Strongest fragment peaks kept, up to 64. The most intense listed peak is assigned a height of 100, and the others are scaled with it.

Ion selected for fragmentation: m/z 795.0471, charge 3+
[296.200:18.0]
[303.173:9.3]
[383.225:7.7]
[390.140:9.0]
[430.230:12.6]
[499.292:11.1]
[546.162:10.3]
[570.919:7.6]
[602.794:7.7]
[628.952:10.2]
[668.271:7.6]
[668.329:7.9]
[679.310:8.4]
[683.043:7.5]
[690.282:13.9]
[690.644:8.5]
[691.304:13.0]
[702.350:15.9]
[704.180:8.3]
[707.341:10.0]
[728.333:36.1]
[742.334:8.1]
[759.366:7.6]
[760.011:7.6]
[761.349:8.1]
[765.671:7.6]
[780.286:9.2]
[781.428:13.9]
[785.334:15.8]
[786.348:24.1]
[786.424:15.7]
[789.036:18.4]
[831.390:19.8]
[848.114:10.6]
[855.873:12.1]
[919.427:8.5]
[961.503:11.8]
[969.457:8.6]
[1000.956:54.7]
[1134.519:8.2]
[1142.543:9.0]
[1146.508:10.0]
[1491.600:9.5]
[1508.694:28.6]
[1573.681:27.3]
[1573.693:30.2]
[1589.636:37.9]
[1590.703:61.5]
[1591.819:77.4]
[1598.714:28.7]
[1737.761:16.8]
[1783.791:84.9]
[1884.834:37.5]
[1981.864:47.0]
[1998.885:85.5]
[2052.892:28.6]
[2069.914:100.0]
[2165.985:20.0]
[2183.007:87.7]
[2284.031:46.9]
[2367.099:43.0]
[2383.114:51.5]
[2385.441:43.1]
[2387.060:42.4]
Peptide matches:
1. VTLANTGQYAC[Carbamidomethyl]HVHEGVQDQR (very high)
Modifications: carbamidomethylation on C11; Chemical formula: C99H155N33O34S; Calculated mass: 2382.1135 Da; Error: +2.5 ppm; Matched intensity: 50%; Residues whose order the peaks leave open: G7-Q8, Y9-C11, H12-H14, G16-V17, Q18-D19, Q20-R21
Fragment assignments: 303.173 -> y2, 702.350 -> y6, 831.390 -> y7, 602.794 -> y10(2+), 1598.714 -> y13, 1783.791 -> y15, 1884.834 -> y16, 1998.885 -> y17, 2069.914 -> y18, 690.644 -> y18(3+), 2183.007 -> y19, 728.333 -> y19(3+), 2284.031 -> y20, 1142.543 -> y20(2+), 499.292 -> b5, 919.427 -> b17(2+), 1981.864 -> y17-17, 2052.892 -> y18-17, 2165.985 -> y19-17, 296.200 -> b3-18, 789.036 -> parent-18(3+), 2383.114 -> parent

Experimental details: Protease: trypsin. Instrument for these spectra: timsTOF Pro.